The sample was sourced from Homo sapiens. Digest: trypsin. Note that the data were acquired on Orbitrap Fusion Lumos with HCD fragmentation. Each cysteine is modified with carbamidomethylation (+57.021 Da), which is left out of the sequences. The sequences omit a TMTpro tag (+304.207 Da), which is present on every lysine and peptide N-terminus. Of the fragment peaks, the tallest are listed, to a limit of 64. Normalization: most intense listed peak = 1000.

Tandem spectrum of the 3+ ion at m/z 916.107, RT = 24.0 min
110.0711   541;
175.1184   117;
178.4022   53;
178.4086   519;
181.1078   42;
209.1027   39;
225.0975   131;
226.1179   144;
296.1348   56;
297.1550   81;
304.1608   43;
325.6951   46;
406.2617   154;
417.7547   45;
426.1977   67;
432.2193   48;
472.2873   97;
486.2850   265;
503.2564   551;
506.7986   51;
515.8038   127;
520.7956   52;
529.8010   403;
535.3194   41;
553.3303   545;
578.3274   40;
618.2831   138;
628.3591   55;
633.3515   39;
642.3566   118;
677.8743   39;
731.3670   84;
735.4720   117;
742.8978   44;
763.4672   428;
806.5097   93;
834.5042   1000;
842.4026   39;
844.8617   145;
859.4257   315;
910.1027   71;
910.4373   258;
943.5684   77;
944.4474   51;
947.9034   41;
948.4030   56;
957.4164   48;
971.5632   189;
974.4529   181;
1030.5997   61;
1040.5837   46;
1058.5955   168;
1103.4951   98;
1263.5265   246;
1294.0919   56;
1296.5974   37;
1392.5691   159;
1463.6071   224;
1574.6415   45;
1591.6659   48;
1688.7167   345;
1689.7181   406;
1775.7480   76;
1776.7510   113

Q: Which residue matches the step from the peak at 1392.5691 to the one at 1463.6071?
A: Subtraction gives 71.0380, which matches the residue mass of alanine (A) (71.0371).

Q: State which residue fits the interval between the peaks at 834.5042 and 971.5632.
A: The gap comes to 137.0590. The residue that fits is histidine (H), residue mass 137.0589.

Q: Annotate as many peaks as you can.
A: 175.1184 -> y1; 304.1608 -> y2; 432.2193 -> y3; 503.2564 -> y4; 618.2831 -> y5; 731.3670 -> y6; 859.4257 -> y7; 974.4529 -> y8; 1103.4951 -> y9; 1263.5265 -> y10; 1392.5691 -> y11; 1463.6071 -> y12; 1591.6659 -> y13; 1688.7167 -> y14; 844.8617 -> y14 2+; 1775.7480 -> y15; 406.2617 -> b1; 553.3303 -> b2; 763.4672 -> b4; 834.5042 -> b5; 971.5632 -> b6; 486.2850 -> b6 2+; 1058.5955 -> b7; 529.8010 -> b7 2+; 578.3274 -> b8 2+; 642.3566 -> b9 2+; 677.8743 -> b10 2+; 944.4474 -> b14 2+; 842.4026 -> y7-NH3; 1574.6415 -> y13-NH3; 947.9034 -> y16-H2O 2+; 948.4030 -> y16-NH3 2+; 535.3194 -> b2-H2O; 1040.5837 -> b7-H2O; 520.7956 -> b7-H2O 2+; 633.3515 -> b9-H2O 2+; 735.4720 -> a4; 806.5097 -> a5; 943.5684 -> a6; 1030.5997 -> a7; 910.1027 -> prec-H2O 3+; 910.4373 -> prec-NH3 3+; 181.1078 -> int(AH-CO); 209.1027 -> int(AH); 225.0975 -> int(HS); 226.1179 -> int(PQ); 296.1348 -> int(AHS); 297.1550 -> int(PQA); 426.1977 -> int(PQAE); 110.0711 -> immonium H; 1689.7181 -> y14 iso1; 1776.7510 -> y15 iso1

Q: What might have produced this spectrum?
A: TFPLAHSPQAECEDQLDAQER, near certain

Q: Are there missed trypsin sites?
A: Count: 0.

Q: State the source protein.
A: KAT8 regulatory NSL complex subunit 1 (KANSL1, Q7Z3B3), residues 1039 to 1059.

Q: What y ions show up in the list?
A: y1, y2, y3, y4, y5, y6, y7, y8, y9, y10, y11, y12, y13, y14 and y15.